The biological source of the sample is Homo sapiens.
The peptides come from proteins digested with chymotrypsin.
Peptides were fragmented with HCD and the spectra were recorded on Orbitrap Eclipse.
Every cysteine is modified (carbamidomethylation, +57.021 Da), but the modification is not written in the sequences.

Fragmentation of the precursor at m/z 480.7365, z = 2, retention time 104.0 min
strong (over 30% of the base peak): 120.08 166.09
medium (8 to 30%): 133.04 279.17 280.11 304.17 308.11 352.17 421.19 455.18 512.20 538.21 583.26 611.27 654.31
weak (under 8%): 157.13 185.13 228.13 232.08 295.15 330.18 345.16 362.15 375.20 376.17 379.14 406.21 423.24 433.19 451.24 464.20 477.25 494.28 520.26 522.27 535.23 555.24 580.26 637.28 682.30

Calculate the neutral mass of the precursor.
959.458 Da; that is (m/z − 1.00728) times 2.

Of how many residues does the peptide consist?
Number of residues: 8.

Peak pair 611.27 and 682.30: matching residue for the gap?
Gap 71.03: alanine (A), residue mass 71.04.

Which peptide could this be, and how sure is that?
CFFGVALF (0.99)

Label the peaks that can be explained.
{"immonium F": 120.08, "a1": 133.04, "int. AL-CO": 157.13, "y1": 166.09, "int. AL": 185.13, "int. GVA": 228.13, "y2": 279.17, "a2": 280.11, "int. FF": 295.15, "int. FGV": 304.17, "b2": 308.11, "int. FFG": 352.17, "int. FGVA": 375.20, "int. FFGV": 451.24, "b3": 455.18, "b4": 512.20, "b5": 611.27, "a6": 654.31, "b6": 682.30}

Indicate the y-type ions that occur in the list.
y1 and y2.

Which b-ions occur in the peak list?
b2, b3, b4, b5 and b6.

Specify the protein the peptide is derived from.
Myelin proteolipid protein (PLP1, P60201), residues 25 to 32.

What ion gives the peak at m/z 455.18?
m/z 455.18 is labelled b3, which refers to the first 3 residues (CFF), charge 1+.